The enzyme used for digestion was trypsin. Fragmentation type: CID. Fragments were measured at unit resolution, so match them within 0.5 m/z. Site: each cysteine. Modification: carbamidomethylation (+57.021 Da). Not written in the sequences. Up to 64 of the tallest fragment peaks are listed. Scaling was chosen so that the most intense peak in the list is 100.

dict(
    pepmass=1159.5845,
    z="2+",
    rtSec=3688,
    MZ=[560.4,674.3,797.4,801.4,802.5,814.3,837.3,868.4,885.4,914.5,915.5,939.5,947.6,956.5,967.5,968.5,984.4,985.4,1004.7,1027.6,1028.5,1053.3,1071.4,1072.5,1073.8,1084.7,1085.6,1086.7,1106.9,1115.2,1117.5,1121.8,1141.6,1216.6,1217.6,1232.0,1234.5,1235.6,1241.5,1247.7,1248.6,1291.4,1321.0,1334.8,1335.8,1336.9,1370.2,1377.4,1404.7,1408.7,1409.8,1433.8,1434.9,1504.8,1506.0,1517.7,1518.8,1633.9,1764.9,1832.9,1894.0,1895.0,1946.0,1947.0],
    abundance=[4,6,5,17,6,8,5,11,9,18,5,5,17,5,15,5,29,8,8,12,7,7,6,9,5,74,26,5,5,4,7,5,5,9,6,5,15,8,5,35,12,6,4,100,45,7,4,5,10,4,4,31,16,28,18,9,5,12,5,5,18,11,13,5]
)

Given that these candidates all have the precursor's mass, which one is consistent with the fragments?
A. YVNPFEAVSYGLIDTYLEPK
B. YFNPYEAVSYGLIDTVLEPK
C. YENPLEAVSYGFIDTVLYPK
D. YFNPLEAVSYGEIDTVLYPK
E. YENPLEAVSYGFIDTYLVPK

B, i.e. YFNPYEAVSYGLIDTVLEPK. For the b and y ions, the match counts are 3 for A, 22 for B, 2 for C, 5 for D and 2 for E.

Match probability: 0.99
Matched peaks: 801.4 -> y7 | 914.5 -> y8 | 1027.6 -> y9 | 1084.7 -> y10 | 1247.7 -> y11 | 1334.8 -> y12 | 1433.8 -> y13 | 1504.8 -> y14 | 1633.9 -> y15 | 1894.0 -> y17 | 947.6 -> y17++ | 1004.7 -> y18++ | 814.3 -> b6 | 885.4 -> b7 | 984.4 -> b8 | 1071.4 -> b9 | 1234.5 -> b10 | 1291.4 -> b11 | 1404.7 -> b12 | 1517.7 -> b13 | 1832.9 -> b16 | 1946.0 -> b17 | 797.4 -> b6-NH3 | 868.4 -> b7-NH3 | 967.5 -> b8-NH3 | 1216.6 -> b10-H2O | 956.5 -> a8 | 802.5 -> y7 iso1 | 915.5 -> y8 iso1 | 968.5 -> b8-NH3 iso1 | 985.4 -> b8 iso1 | 1028.5 -> y9 iso1 | 1085.6 -> y10 iso1 | 1235.6 -> b10 iso1 | 1248.6 -> y11 iso1 | 1335.8 -> y12 iso1 | 1434.9 -> y13 iso1 | 1506.0 -> y14 iso1 | 1518.8 -> b13 iso1 | 1895.0 -> y17 iso1 | 1947.0 -> b17 iso1